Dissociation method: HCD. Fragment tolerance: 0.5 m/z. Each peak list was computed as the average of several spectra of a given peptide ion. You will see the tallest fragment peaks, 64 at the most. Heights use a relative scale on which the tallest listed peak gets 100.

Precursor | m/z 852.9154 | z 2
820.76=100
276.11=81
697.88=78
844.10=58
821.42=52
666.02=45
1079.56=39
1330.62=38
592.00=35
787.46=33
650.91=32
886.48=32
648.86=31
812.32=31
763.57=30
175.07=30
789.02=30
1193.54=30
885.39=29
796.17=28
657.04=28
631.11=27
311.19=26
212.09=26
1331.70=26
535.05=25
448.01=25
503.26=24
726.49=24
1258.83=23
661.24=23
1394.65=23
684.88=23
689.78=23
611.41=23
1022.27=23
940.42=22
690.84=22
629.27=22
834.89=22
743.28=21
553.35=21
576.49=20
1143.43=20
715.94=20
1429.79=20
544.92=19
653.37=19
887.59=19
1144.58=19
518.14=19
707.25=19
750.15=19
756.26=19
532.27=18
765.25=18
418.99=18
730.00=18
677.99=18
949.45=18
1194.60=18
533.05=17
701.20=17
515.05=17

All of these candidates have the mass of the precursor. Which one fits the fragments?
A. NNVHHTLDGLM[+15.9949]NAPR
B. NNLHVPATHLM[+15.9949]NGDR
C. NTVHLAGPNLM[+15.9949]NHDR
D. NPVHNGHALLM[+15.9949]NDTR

The answer is D. b and y ions with a match: 3 for A, 2 for B, 3 for C and 15 for D.

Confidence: confident
Peak identities: y1 175.07, b2 212.09, y2 276.11, b3 311.19, b4 448.01, y11^2 629.27, y12^2 697.88, b7 756.26, y6 765.25, y14^2 796.17, parent-H2O^2 844.10, b9 940.42, y8 949.45, y10 1143.43, y12 1394.65, b13 1429.79